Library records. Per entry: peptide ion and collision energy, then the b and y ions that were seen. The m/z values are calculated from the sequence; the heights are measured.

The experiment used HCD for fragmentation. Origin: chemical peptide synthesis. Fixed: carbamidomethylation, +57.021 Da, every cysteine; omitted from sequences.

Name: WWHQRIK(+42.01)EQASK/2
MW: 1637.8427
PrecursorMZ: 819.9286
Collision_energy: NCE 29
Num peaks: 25
147.113 30 y1+
234.145 60 y2+
305.182 37 y3+
373.166 9 b2+
433.241 36 y4+
510.225 31 b3+
539.291 22 b7++
562.283 32 y5+
603.812 31 b8++
633.849 100 y10++
638.283 8 b4+
667.841 73 b9++
703.360 73 b10++
726.889 33 y11++
732.389 26 y6+
746.876 21 b11++
794.385 19 b5+
907.469 24 b6+
1001.574 11 y8+
1077.574 42 b7+
1129.632 24 y9+
1206.617 56 b8+
1266.691 46 y10+
1334.675 20 b9+
1405.712 22 b10+

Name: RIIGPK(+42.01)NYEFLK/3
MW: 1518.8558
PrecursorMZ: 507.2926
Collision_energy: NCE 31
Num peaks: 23
147.113 22 y1+
260.197 14 y2+
270.192 16 b2+
350.189 2 y5++
354.232 6 b6++
383.277 29 b3+
407.265 22 y3+
411.253 3 b7++
440.298 100 b4+
492.785 6 b8++
536.308 25 y4+
537.351 10 b5+
540.790 23 y8++
569.301 4 y9++
699.371 34 y5+
707.456 21 b6+
813.414 76 y6+
821.499 15 b7+
983.520 14 y7+
1080.572 2 y8+
1113.605 5 b9+
1137.594 1 y9+
1260.674 3 b10+

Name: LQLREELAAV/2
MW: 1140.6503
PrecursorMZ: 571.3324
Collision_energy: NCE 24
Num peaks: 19
118.086 23 y1+
189.123 73 y2+
242.150 14 b2+
260.160 11 y3+
355.234 2 b3+
373.245 2 y4+
385.214 5 b6++
441.756 25 b7++
477.274 83 b8++
511.335 4 b4+
512.793 62 b9++
640.378 2 b5+
769.420 13 b6+
787.431 3 y7+
882.504 35 b7+
900.515 15 y8+
953.541 100 b8+
1024.579 42 b9+
1028.573 2 y9+

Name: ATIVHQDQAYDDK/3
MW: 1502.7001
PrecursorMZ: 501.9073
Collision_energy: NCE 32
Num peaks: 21
147.113 23 y1+
173.092 34 b2+
262.140 63 y2+
377.167 26 y3+
385.245 1 b4+
447.227 1 b8++
522.303 1 b5+
540.230 28 y4+
560.239 100 y9++
609.773 39 y10++
611.267 22 y5+
666.315 28 y11++
679.305 3 b12++
716.839 19 y12++
739.326 9 y6+
765.389 3 b7+
854.353 23 y7+
893.448 7 b8+
982.411 28 y8+
1119.470 19 y9+
1218.539 5 y10+

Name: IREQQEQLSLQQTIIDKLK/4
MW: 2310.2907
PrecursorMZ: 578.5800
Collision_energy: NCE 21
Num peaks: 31
147.113 1 y1+
264.150 4 b4++
270.192 6 b2+
328.180 24 b5++
388.292 1 y3+
392.701 47 b6++
399.235 2 b3+
429.594 2 y11+++
456.730 39 b7++
467.289 6 y12+++
503.319 2 y4+
509.975 6 y13+++
513.272 17 b8++
527.294 17 b4+
543.830 8 y9++
552.989 3 y14+++
556.788 3 b9++
595.675 2 y15+++
600.372 16 y10++
616.403 8 y5+
643.888 97 y11++
655.352 20 b5+
700.430 100 y12++
729.487 3 y6+
733.409 3 y18+++
764.459 73 y13++
784.395 10 b6+
828.980 27 y14++
893.009 2 y15++
912.453 10 b7+
958.593 2 y8+

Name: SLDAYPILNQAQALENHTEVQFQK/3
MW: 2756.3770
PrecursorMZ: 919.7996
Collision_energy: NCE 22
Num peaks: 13
201.123 3 b2+
316.150 7 b3+
387.187 11 b4+
550.251 12 b5+
885.942 1 y15++
942.964 7 y16++
999.506 4 y17++
1056.048 3 y18++
1104.574 100 y19++
1186.106 11 y20++
1186.610 13 b11+
1221.624 2 y21++
1279.138 5 y22++

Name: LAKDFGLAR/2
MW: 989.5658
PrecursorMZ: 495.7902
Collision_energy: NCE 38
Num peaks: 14
175.119 23 y1+
185.128 6 b2+
246.156 4 y2+
359.240 2 y3+
403.730 13 y7++
416.262 22 y4+
428.250 3 b4+
439.248 6 y8++
563.330 80 y5+
632.340 2 b6+
678.357 100 y6+
806.452 27 y7+
816.461 1 b8+
877.489 19 y8+

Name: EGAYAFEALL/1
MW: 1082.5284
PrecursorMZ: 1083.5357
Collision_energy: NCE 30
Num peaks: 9
187.071 12 b2+
245.186 15 y2+
258.108 100 b3+
316.223 10 y3+
421.172 52 b4+
492.209 96 b5+
639.277 60 b6+
768.320 58 b7+
839.357 71 b8+

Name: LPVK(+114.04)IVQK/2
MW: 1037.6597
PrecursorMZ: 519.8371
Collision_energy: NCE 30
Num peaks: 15
147.113 9 y1+
211.144 6 b2+
275.171 4 y2+
310.213 1 b3+
374.240 4 y3+
414.769 3 y6++
463.295 100 y7++
487.324 5 y4+
552.350 6 b4+
665.434 3 b5+
729.462 15 y5+
764.503 5 b6+
828.530 16 y6+
892.561 3 b7+
925.583 15 y7+

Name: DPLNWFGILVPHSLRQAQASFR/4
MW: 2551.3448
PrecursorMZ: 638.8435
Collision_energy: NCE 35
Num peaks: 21
175.119 3 y1+
213.087 14 b2+
326.171 9 b3+
434.234 9 y11+++
440.214 8 b4+
466.585 29 y12+++
499.608 2 y13+++
538.802 2 y9++
582.318 13 y10++
594.004 2 y16+++
626.293 3 b5+
643.027 3 y17+++
650.847 8 y11++
699.373 100 y12++
748.908 15 y13++
805.450 19 y14++
830.383 3 b7+
861.992 3 y15++
890.502 19 y16++
943.467 4 b8+
964.037 11 y17++

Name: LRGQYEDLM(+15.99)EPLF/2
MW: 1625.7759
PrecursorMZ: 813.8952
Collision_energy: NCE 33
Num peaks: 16
166.086 11 y1+
270.192 6 b2+
279.170 39 y2+
376.223 73 y3+
431.706 12 b7++
455.272 9 b4+
488.248 14 b8++
505.266 4 y4+
561.766 13 b9++
618.336 9 b5+
626.287 8 b10++
747.378 26 b6+
862.405 84 b7+
975.489 59 b8+
1122.525 34 b9+
1251.567 100 b10+